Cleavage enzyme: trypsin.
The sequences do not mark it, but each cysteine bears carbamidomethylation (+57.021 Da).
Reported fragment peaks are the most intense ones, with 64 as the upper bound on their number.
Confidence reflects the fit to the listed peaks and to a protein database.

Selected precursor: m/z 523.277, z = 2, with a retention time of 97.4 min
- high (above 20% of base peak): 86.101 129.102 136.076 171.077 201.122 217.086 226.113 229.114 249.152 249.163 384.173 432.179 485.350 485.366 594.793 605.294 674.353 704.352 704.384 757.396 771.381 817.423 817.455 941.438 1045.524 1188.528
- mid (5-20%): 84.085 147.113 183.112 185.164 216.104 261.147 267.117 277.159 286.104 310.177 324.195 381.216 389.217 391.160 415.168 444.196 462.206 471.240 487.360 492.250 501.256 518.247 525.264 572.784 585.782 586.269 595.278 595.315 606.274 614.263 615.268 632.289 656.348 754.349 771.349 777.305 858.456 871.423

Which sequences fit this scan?
EVIVSENQK
Posterior probability: 0.99

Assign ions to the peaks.
129.102 is y1-H2O | 147.113 is y1 | 201.122 is a2 | 229.114 is b2 | 324.195 is b3-H2O | 389.217 is y3 | 518.247 is y4 | 605.294 is y5 | 704.352 is y6 | 754.349 is b7-NH3 | 771.381 is b7 | 817.455 is y7

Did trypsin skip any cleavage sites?
No missed sites.